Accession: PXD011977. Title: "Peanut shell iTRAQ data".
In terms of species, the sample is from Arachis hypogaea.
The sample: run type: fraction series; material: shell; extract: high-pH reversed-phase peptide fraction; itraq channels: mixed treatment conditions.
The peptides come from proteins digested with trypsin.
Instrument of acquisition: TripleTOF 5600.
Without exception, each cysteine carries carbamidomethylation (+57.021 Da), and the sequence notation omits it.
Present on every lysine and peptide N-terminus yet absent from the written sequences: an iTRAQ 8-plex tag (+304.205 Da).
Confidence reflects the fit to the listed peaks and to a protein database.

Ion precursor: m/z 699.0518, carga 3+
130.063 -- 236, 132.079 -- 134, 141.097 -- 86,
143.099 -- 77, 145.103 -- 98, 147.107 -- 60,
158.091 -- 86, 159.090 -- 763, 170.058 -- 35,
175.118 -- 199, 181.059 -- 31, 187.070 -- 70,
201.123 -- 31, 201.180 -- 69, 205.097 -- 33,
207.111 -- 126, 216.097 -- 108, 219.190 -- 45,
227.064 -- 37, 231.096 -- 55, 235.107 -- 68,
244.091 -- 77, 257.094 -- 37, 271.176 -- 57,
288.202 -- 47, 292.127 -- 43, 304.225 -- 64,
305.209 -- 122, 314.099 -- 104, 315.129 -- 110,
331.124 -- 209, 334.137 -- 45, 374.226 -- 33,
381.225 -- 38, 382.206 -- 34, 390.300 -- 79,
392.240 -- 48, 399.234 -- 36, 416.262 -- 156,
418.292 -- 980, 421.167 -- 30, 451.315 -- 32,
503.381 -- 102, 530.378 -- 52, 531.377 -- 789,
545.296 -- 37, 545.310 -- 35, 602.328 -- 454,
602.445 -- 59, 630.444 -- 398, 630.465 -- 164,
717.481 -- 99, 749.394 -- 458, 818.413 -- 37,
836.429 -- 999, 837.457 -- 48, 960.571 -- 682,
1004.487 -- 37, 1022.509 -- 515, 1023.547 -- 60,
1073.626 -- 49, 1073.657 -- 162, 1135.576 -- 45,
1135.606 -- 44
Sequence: LLVSQDLWSFGEQLR
ID confidence: 99%
Lower-ranked matches: none close
Mods: only the fixed ones
Calculated monoisotopic mass: 2094.1416 Da
Matched intensity: 80%
Cleavages seen: 13 of 14
Observed mass: 2094.134 Da
Residues the ladder does not order: Q5-D6
Ion assignments:
130.063 -- 236 (?), 132.079 -- 134 (?), 141.097 -- 86 (?),
143.099 -- 77 (?), 145.103 -- 98 (?), 147.107 -- 60 (?),
158.091 -- 86 (y1-17), 159.090 -- 763 (immonium W), 170.058 -- 35 (?),
175.118 -- 199 (y1), 181.059 -- 31 (?), 187.070 -- 70 (internal GE),
201.123 -- 31 (?), 201.180 -- 69 (?), 205.097 -- 33 (internal FG),
207.111 -- 126 (internal SF-28), 216.097 -- 108 (internal SQ), 219.190 -- 45 (?),
227.064 -- 37 (?), 231.096 -- 55 (?), 235.107 -- 68 (internal SF),
244.091 -- 77 (internal QD), 257.094 -- 37 (?), 271.176 -- 57 (y2-17),
288.202 -- 47 (y2), 292.127 -- 43 (internal SFG), 304.225 -- 64 (?),
305.209 -- 122 (?), 314.099 -- 104 (?), 315.129 -- 110 (internal GEQ),
331.124 -- 209 (internal SQD), 334.137 -- 45 (?), 374.226 -- 33 (?),
381.225 -- 38 (?), 382.206 -- 34 (?), 390.300 -- 79 (a1),
392.240 -- 48 (?), 399.234 -- 36 (y3-17), 416.262 -- 156 (y3),
418.292 -- 980 (b1), 421.167 -- 30 (?), 451.315 -- 32 (?),
503.381 -- 102 (a2), 530.378 -- 52 (?), 531.377 -- 789 (b2),
545.296 -- 37 (?), 545.310 -- 35 (y4), 602.328 -- 454 (y5),
602.445 -- 59 (a3), 630.444 -- 398 (b3), 630.465 -- 164 (?),
717.481 -- 99 (b4), 749.394 -- 458 (y6), 818.413 -- 37 (y7-18),
836.429 -- 999 (y7), 837.457 -- 48 (?), 960.571 -- 682 (b6),
1004.487 -- 37 (y8-18), 1022.509 -- 515 (y8), 1023.547 -- 60 (?),
1073.626 -- 49 (?), 1073.657 -- 162 (b7), 1135.576 -- 45 (y9),
1135.606 -- 44 (?)